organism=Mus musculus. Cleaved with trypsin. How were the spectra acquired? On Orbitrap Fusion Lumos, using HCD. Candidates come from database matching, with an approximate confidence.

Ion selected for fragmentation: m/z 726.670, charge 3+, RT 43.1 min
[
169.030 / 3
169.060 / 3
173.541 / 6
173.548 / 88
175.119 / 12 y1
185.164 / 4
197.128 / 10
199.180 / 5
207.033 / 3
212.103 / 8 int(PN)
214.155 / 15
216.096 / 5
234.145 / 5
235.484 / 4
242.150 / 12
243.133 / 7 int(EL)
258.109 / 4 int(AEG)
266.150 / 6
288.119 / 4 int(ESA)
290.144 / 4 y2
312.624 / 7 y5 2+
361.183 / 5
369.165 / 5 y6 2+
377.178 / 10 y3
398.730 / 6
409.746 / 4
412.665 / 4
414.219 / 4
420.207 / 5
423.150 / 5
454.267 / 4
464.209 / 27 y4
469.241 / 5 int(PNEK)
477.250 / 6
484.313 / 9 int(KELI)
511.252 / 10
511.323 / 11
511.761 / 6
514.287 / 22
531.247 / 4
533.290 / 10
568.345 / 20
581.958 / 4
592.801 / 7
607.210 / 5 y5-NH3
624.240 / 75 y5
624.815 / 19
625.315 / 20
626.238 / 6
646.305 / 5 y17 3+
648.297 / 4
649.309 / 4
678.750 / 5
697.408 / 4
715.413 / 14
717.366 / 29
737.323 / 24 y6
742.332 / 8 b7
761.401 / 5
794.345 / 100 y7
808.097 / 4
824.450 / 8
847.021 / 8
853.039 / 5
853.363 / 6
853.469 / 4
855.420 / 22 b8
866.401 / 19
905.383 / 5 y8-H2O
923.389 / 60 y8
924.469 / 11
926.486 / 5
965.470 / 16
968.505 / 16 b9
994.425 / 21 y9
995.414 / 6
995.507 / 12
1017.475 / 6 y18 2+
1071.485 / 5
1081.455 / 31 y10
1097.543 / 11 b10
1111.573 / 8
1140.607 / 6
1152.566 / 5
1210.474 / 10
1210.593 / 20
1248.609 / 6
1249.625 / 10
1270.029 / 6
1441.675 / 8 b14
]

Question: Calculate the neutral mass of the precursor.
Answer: (m/z − 1.00728) × 3 = 2176.988 Da.

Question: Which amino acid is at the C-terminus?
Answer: Arginine (R)

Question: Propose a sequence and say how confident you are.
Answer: GSPNEKELIESAEGIC[+57.0215]SSDR - near certain, 99%